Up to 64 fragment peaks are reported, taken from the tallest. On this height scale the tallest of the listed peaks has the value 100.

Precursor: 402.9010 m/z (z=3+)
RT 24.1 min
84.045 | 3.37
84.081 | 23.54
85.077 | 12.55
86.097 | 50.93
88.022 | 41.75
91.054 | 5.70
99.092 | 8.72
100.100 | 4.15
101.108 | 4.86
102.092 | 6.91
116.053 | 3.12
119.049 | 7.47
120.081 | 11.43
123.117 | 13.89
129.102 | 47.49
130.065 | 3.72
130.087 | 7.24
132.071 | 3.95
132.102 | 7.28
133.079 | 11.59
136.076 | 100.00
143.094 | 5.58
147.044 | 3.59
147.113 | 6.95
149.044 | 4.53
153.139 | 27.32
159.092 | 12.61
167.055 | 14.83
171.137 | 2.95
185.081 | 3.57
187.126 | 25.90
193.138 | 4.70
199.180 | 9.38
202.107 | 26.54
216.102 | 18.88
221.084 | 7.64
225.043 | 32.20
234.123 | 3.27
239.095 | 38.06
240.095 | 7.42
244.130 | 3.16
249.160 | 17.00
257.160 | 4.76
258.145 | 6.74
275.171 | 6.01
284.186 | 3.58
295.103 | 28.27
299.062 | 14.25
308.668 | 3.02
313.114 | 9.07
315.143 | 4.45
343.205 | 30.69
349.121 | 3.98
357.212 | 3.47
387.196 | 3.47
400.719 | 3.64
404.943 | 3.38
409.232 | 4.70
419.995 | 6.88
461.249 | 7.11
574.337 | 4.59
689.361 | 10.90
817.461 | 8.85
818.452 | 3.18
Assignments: 147.113 [y1 +K], 275.171 [y2 +Q], 461.249 [y3 +W], 574.337 [y4 +L], 689.361 [y5 +D], 817.461 [y6 +K], 409.232 [y6^2], 129.102 [y1-H2O], 130.087 [y1-NH3], 257.160 [y2-H2O], 258.145 [y2-NH3], 400.719 [y6-NH3^2], 308.668 [b5-NH3^2], 249.160 [a2], 357.212 [int LKD], 84.045 [immonium Q-NH3], 84.081 [immonium K-NH3], 86.097 [immonium L/I], 101.108 [immonium K], 136.076 [immonium Y], 159.092 [immonium W]
Best hit: YLLKDLWQK [99%]
Molecular formula: C59H91N13O14
Precursor mass error: +0.3 ppm
Share of listed intensity explained: 41%
Backbone bonds with an ion: 6 of 8
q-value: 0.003
Species: Homo sapiens
Measured neutral mass: 1205.681 Da
Residues the ladder does not order: Y1-L3

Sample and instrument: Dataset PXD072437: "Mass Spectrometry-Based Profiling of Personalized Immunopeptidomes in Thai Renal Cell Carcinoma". The sample was taken from Homo sapiens. Experimental condition: material: kidney tumour tissue; clinical group: renal cell carcinoma; extract: HLA class I immunopeptides (W6/32 immunoprecipitation); fraction: 6. The analysis was done without digesting the sample with a protease. Data were collected on Q Exactive HF.